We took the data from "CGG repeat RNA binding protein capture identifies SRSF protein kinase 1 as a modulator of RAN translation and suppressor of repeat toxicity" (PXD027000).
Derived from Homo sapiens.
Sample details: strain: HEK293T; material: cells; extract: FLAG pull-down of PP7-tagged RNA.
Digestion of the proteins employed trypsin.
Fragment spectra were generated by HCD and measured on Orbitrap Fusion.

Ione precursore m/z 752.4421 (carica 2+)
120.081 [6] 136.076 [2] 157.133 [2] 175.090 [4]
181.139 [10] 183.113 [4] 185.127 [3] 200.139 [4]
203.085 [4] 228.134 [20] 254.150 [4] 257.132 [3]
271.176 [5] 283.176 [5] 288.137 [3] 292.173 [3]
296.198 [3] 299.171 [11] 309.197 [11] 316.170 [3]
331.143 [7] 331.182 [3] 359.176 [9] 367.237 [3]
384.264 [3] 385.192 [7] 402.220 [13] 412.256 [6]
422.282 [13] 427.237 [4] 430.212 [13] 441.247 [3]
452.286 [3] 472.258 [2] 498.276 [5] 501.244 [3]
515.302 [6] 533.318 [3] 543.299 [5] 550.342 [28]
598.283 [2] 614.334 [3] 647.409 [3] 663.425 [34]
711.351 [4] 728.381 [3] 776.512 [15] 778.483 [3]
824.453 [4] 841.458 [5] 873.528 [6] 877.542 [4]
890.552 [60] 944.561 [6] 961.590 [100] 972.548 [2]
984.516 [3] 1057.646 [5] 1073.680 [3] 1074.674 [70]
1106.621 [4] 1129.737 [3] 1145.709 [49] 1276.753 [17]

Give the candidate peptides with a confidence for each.
AGVMALANLLQIQR(+6.02) 99%

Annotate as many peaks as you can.
  181.139 y1
  309.197 y2
  422.282 y3
  550.342 y4
  663.425 y5
  776.512 y6
  890.552 y7
  961.590 y8
  1074.674 y9
  1145.709 y10
  1276.753 y11
  228.134 b3
  359.176 b4
  430.212 b5
  543.299 b6
  614.334 b7
  728.381 b8
  841.458 b9
  292.173 y2-NH3
  533.318 y4-NH3
  873.528 y7-NH3
  944.561 y8-NH3
  1057.646 y9-NH3
  711.351 b8-NH3
  200.139 a3
  331.182 a4
  402.220 a5
  515.302 a6
  157.133 int. AL-CO
  175.090 int. MA-CO
  185.127 int. AL
  203.085 int. MA
  288.137 int. GVM
  299.171 int. LAN
  316.170 int. MAL
  412.256 int. LANL

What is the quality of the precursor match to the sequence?
The calculated m/z is 752.4422, so the error is -0.1 ppm.

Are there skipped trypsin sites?
The peptide contains none.